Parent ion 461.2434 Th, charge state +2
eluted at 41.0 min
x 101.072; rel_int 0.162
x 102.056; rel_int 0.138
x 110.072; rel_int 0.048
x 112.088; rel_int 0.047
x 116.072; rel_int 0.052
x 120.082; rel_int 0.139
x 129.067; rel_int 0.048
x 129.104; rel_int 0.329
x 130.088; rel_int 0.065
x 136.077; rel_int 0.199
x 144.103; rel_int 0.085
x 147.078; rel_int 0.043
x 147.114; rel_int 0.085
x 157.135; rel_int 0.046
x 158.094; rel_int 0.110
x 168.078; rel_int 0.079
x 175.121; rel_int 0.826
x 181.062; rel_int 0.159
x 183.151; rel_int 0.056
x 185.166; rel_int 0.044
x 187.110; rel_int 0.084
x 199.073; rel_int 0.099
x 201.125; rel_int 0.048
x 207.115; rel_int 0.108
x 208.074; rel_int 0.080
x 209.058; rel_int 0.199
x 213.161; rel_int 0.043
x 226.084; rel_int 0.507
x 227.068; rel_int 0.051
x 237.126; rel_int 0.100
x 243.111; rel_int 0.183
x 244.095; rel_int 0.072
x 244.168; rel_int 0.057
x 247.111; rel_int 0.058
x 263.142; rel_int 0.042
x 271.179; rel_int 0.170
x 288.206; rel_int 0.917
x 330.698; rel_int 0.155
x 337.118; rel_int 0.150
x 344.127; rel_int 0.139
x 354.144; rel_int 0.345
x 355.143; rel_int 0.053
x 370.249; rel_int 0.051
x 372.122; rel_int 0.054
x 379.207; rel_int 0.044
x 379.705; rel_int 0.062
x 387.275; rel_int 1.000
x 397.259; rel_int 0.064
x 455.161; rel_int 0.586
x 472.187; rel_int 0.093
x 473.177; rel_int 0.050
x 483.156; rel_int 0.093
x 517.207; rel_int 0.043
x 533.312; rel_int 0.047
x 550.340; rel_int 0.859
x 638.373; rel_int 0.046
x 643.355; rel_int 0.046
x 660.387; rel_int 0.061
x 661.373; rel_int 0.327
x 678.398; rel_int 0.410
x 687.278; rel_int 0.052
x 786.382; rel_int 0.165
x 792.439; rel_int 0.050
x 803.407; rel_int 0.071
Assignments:
mz,ion
175.12,y1+
288.21,y2+
387.28,y3+
550.34,y4+
678.40,y5+
792.44,y6+
244.10,b2+
158.09,y1-NH3+
271.18,y2-NH3+
370.25,y3-NH3+
533.31,y4-NH3+
661.37,y5-NH3+
226.08,b2-H2O+
227.07,b2-NH3+
354.14,b3-H2O+
517.21,b4-H2O+
102.06,a1+
185.17,VL-CO internal
213.16,VL internal
243.11,NQ internal
263.14,YV internal
101.07,immonium Q
112.09,immonium R-NH3
136.08,immonium Y
Putative peptide: ENQYVLR
Probability: 99%
Other possibilities: none in contention
PTMs: none
Chemical formula: C40H64N12O13
Monoisotopic mass: 920.4716 Da
Intensity explained: 62%
Bonds covered: 6 of 6
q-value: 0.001
Order not shown by the fragments: none

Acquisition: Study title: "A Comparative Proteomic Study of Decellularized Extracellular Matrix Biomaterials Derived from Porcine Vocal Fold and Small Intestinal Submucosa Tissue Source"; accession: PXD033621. The biological material was derived from Sus scrofa. Conditions of this sample: material: small intestinal submucosa; treatment: decellularized (commercial). The digesting enzyme was trypsin. Instrument: Orbitrap Fusion.